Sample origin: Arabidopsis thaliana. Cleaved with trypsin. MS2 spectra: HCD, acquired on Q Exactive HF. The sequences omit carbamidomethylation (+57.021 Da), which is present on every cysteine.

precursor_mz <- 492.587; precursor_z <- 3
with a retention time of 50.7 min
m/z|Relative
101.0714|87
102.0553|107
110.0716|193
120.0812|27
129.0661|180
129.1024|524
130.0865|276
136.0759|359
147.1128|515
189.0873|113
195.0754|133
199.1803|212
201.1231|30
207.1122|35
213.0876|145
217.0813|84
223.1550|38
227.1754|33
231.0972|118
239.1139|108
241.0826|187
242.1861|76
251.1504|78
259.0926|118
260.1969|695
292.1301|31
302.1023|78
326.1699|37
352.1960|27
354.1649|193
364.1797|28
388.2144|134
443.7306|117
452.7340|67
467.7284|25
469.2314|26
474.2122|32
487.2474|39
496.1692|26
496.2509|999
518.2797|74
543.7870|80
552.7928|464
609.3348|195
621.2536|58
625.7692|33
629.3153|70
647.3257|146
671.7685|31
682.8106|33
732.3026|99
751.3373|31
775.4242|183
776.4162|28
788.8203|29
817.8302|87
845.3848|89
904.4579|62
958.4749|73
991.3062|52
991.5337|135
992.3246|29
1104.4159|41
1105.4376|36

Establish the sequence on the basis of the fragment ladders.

Precursor: m/z 492.587; charge: 3+; neutral mass: 1474.739 Da.

y series read C-terminus first; origin at water plus a proton (19.018):
y1 147.1128: +128.0950 = K
y2 260.1969: +113.0841 = L/I
y4 518.2797: +258.0828 = perhaps E + E
y5 647.3257: +129.0460 = E
y6 775.4242: +128.0985 = K
y7 904.4579: +129.0337 = E
Difference between MH+ and the last y ion: 571.29 = an unassigned stretch

b ions, from the N-terminus, starting at a proton (1.007):
b2 259.0926: +258.0853 = perhaps E + E
b 958.4749: +699.3823 = an unassigned stretch

Given the precursor mass, the b ion at 259.0926 and the y ion at 904.4579 break bonds that are 313.20 apart: an unassigned stretch

Result: (258.0853 Da)(313.20 Da)EKE(258.0828 Da)LK, incomplete where a mass is shown. L is written for L/I.

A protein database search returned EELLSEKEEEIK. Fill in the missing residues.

258.0853: EE, 258.085 by calculation
313.20: LLS, 313.200 by calculation
258.0828: EE, 258.085 by calculation
Total: 1474.740 Da calculated, 1474.739 Da from the precursor.

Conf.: 99%
Ion assignments: a1 at 102.0553, y1-H2O at 129.1024, y1-NH3 at 130.0865, y1 at 147.1128, int. SE-CO at 189.0873, int. LL-CO at 199.1803, int. LS at 201.1231, int. SE at 217.0813, int. LL at 227.1754, a2 at 231.0972, b2-H2O at 241.0826, y2-H2O at 242.1861, b2 at 259.0926, y2 at 260.1969, b3-H2O at 354.1649, y6^2 at 388.2144, y7-H2O^2 at 443.7306, y7^2 at 452.7340, y8-H2O^2 at 487.2474, y8^2 at 496.2509, y4 at 518.2797, y9-H2O^2 at 543.7870, y9^2 at 552.7928, y10^2 at 609.3348, y5-H2O at 629.3153, y5 at 647.3257, y6 at 775.4242, y7 at 904.4579, b8 at 958.4749